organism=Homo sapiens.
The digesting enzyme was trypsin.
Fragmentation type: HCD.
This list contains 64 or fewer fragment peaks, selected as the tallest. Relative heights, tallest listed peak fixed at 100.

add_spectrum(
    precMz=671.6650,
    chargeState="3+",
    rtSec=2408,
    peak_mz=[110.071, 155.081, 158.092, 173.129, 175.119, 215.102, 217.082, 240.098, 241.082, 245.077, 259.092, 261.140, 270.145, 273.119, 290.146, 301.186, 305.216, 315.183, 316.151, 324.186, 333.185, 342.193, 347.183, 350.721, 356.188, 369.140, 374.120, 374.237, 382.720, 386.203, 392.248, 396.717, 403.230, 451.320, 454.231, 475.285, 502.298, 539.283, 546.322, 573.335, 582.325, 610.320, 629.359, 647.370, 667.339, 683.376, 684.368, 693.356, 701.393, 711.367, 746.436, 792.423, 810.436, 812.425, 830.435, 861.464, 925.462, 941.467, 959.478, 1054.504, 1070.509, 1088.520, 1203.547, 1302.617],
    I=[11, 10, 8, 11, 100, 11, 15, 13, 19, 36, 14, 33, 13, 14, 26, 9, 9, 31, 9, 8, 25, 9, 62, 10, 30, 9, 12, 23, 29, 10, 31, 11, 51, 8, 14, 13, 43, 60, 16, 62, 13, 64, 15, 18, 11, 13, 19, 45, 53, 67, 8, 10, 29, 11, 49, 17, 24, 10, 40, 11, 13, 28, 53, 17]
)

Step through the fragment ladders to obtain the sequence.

The precursor at m/z 671.6650, charge 3+, has a neutral mass of 2011.973 Da.

y fragments, read from the C-terminus, starting with one water and one proton (19.018):
y1 175.119: +156.101 = R
y2 290.146: +115.027 = D
y3 403.230: +113.084 = L/I
y4 502.298: +99.068 = V
y5 573.335: +71.037 = A
y6 701.393: +128.058 = Q
y7 830.435: +129.042 = E
y8 959.478: +129.043 = E
y9 1088.520: +129.042 = E
y10 1203.547: +115.027 = D
y11 1302.617: +99.070 = V
Gap between the last y ion and the whole peptide (MH+): 710.36 = a stretch that the mass alone does not identify

b ladder (N-terminus first), start = proton (1.007):
b1 392.248: +391.241 = S with the terminal +304.21
b2 539.283: +147.035 = M(+15.99)
b3 610.320: +71.037 = A
b4 711.367: +101.047 = T
b5 810.436: +99.069 = V
b6 925.462: +115.026 = D
b7 1054.504: +129.042 = E

Calculated mass 2011.969 Da; matched peptide (tmtpro)-SM(ox)ATVDEEEQAVLDR. The mass differences alone cannot distinguish L from I.

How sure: confident
Assignments: y_1-NH3 158.092, y_1 175.119, int VD 215.102, int DE-CO 217.082, int EE-H2O 241.082, int DE 245.077, int EE 259.092, y_2-NH3 273.119, y_2 290.146, whole tag 305.216, int TVD 316.151, y_6-H2O 2+ 342.193, int DEE 374.120, y_3-NH3 386.203, b_1 392.248, y_3 403.230, b_2-CH4SO 475.285, y_4 502.298, b_2 539.283, b_3-CH4SO 546.322, y_5 573.335, a_3 582.325, b_3 610.320, b_4-CH4SO 647.370, y_6-H2O 683.376, y_6-NH3 684.368, b_4-H2O 693.356, y_6 701.393, b_4 711.367, b_5-CH4SO 746.436, b_5-H2O 792.423, b_5 810.436, y_7-H2O 812.425, y_7 830.435, b_6-CH4SO 861.464, b_6 925.462, y_8-H2O 941.467, y_8 959.478, b_7 1054.504, y_9-H2O 1070.509, y_9 1088.520, y_10 1203.547, y_11 1302.617